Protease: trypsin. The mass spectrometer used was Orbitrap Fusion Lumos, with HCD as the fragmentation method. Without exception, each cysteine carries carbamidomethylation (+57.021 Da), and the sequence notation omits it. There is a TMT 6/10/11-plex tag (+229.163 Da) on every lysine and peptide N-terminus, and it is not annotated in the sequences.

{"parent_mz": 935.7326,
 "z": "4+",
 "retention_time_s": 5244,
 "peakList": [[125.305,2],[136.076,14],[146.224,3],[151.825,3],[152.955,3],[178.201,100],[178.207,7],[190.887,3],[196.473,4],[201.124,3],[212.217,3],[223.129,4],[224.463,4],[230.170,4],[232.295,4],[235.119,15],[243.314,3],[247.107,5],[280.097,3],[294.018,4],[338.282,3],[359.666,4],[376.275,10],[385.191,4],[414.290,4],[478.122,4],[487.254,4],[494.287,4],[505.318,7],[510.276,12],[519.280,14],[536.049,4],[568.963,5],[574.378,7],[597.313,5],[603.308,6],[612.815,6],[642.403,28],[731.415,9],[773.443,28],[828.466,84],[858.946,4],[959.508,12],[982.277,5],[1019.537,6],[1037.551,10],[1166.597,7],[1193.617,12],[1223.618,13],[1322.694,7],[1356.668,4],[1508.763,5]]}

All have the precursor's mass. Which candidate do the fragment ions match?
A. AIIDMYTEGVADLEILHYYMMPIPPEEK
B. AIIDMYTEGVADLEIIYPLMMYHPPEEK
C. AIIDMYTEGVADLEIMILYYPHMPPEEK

AIIDMYTEGVADLEIMILYYPHMPPEEK, candidate C.

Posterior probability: 0.99
Peak labels: 376.275 y1 +K, 505.318 y2 +E, 731.415 y4 +PE, 828.466 y5 +P, 959.508 y6 +M, 1193.617 y8 +PH, 597.313 y8(2+), 414.290 b2 +AI, 642.403 b4 +ID, 773.443 b5 +M, 1037.551 b7 +YT, 1166.597 b8 +E, 1223.618 b9 +G, 1322.694 b10 +V, 1508.763 b12 +AD, 1019.537 b7-H2O, 235.119 internal PH, 136.076 imm Y, 230.170 cleaved tag